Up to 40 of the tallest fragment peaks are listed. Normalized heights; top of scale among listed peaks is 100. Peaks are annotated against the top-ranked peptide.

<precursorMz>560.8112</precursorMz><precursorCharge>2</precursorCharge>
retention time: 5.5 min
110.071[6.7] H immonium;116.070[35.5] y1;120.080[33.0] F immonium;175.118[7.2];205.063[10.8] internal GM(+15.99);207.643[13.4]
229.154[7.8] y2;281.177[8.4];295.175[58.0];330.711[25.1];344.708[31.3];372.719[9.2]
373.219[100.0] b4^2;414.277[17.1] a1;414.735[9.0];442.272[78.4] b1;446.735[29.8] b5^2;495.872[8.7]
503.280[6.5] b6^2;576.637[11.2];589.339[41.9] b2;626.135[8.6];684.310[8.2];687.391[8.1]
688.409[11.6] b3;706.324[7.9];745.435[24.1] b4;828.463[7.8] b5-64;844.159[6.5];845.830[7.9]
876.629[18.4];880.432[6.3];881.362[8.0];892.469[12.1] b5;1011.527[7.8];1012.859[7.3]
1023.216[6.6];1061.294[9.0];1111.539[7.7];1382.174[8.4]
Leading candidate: (+304.21)-HFVGM(+15.99)LP
Match probability: 0.99
Also possible: n/a
Molecular formula: C46[13C]7H82N10[15N]2O12S
Mass error: +0.6 ppm
Backbone bonds with an ion: 6 of 6
Protein: Destrin (DSTN, P60981)
Order not fixed by the main ion series: none

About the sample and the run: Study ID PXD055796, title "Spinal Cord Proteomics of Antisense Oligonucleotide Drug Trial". Origin (species): Homo sapiens. Sample conditions: run type: fraction series; material: spinal cord tissue; extract: high-pH reversed-phase peptide fraction; fraction: 06. The proteins had been digested by trypsin. How were the spectra acquired? On Orbitrap Astral, using HCD.